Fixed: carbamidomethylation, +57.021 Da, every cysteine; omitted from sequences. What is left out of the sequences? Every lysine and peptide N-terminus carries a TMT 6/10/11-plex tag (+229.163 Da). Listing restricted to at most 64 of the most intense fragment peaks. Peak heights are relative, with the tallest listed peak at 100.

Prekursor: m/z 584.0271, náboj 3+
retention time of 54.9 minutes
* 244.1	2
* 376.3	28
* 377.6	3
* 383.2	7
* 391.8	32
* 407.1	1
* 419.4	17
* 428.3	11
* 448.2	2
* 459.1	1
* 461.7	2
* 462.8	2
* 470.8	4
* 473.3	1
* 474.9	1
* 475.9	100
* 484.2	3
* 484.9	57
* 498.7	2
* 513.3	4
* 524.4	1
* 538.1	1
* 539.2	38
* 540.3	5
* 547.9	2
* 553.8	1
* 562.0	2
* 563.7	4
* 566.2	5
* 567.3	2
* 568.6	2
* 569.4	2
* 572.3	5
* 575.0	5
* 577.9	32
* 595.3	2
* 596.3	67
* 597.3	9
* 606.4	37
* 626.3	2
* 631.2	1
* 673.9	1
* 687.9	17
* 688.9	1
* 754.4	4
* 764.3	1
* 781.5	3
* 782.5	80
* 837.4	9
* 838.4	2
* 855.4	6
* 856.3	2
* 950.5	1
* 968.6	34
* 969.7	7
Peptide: ALVLQTIWGYK
Match confidence: almost certain, 99%
Theoretical neutral mass: 1749.0595 Da; Precursor mass error: -0.0 ppm; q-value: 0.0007; Organism: Homo sapiens; Order taken from the database: A1-V3, L4-Q5
Peak annotations: 376.3 y1; 391.8 y4++; 419.4 b6-H2O++; 428.3 b6++; 448.2 y5++; 475.9 b7-H2O++; 484.9 b7++; 498.7 y6++; 513.3 b3; 539.2 y2; 540.3 y2 isotope; 577.9 b8++; 596.3 y3; 597.3 y3 isotope; 606.4 b9++; 687.9 b10++; 754.4 b5; 782.5 y4; 837.4 b6-H2O; 838.4 b6-H2O isotope; 855.4 b6; 856.3 b6 isotope; 968.6 b7; 969.7 b7 isotope

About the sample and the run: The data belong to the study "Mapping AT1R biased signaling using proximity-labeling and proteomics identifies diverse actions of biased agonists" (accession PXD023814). The biological material was derived from Homo sapiens. Enzymatic digestion was performed using trypsin. Precursor fragmentation: CID. Fragment m/z values are accurate only to about 0.5.